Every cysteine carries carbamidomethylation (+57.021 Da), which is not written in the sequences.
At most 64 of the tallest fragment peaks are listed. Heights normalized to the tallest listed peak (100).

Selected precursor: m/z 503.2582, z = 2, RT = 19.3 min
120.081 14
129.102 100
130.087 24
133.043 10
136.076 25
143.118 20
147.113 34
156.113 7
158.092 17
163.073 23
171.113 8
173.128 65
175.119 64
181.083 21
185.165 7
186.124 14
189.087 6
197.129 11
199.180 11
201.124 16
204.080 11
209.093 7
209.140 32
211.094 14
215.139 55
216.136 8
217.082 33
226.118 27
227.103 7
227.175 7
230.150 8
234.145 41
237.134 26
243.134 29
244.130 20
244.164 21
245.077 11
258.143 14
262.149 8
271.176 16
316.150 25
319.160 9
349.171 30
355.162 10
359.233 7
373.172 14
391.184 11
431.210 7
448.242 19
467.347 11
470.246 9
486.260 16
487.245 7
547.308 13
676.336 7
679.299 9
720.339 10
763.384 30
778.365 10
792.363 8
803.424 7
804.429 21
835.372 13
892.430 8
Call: LESEVVDSK, probability 99%
Formula: C42H72N10O18; Share of listed intensity explained: 35%; Precursor neutral mass: 1004.502 Da
Fragment assignments: y1 147.113, y2 234.145, y3 349.171, y4 448.242, y5 547.308, y7 763.384, y8 892.430, b2 243.134, y1-H2O 129.102, y1-NH3 130.087, y2-H2O 216.136, y4-NH3 431.210, a2 215.139, int(SEV) 316.150

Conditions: The biological material was derived from Mus musculus. Recorded for this sample: material: prostate; treatment: untreated; time: 8 weeks. Digestion of the proteins employed trypsin. Instrument: Q Exactive, HCD.